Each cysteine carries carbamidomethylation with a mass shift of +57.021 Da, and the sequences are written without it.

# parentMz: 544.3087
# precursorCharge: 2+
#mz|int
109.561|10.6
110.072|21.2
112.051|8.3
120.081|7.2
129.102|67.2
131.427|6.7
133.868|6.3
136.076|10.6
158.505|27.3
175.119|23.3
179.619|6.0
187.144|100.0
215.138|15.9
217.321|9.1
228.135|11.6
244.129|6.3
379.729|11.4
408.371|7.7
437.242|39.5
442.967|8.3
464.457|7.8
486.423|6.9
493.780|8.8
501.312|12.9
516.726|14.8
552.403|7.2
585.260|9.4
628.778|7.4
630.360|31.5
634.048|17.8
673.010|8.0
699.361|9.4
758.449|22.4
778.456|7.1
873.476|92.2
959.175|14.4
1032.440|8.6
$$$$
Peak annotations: 175.119 = y1 +R, 501.312 = y4 +NVL, 630.360 = y5 +E, 758.449 = y6 +K, 379.729 = y6++, 873.476 = y7 +D, 437.242 = y7++, 493.780 = y8++ +L, 215.138 = b2 +TL, 187.144 = a2, 244.129 = internal DK
Candidate sequences:
#1 TLDKENVLR: 99%
Mods: none; Error: -0.4 ppm; Matched intensity: 53%; Cleavages seen: 6 of 8; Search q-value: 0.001; Neutral mass: 1086.603 Da

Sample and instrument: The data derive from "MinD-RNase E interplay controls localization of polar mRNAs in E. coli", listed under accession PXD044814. The sample was obtained from Escherichia coli. Recorded for this sample: strain: chi1488 (minicell-producing); material: minicells (cell poles); extract: anti-GFP pull-down of MS2-GFP-bound RNA, on-bead tryptic digest. Peptides were generated by digestion with trypsin. Instrument of acquisition: Q Exactive Plus. These are deconvoluted peaks, so an ion of higher charge, the precursor included, can appear at its 1+ m/z.